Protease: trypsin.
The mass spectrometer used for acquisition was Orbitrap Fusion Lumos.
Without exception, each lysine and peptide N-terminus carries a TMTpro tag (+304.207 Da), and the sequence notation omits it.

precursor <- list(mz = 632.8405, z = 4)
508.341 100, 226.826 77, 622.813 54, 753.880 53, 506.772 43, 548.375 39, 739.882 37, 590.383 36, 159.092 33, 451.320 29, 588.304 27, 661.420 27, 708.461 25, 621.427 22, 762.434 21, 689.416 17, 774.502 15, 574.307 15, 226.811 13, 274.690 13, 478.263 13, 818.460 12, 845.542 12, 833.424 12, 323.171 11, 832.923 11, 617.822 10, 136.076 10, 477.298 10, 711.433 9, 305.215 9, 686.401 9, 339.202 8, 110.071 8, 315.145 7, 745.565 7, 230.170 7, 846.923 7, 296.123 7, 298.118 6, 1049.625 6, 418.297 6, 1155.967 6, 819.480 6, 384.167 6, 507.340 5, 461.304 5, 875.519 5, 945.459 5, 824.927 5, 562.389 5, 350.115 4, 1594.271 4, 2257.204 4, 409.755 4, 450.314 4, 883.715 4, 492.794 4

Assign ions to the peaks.
imm. H: 110.071
imm. Y: 136.076
imm. W: 159.092
tag ion: 305.215
int. WQ: 315.145
y5-H2O 2+: 409.755
y1: 451.320
b2: 461.304
b6 2+: 478.263
b7 2+: 506.772
y2: 508.341
b8 2+: 588.304
y3: 621.427
b9-H2O 2+: 622.813
b4: 689.416
y4: 708.461
b11 2+: 753.880
b5: 818.460
b12 2+: 846.923
b14-H2O 2+: 945.459

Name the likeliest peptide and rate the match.
GVIDEHGYSPFWQSLGK
Conf.: confident, 99%
Likely also present: VGSILAPSEPGPAPLQYPK, 4+, precursor 633.12. Ions: y2 548.375, b4 661.420, y3 711.433, b5 774.502, b6 845.542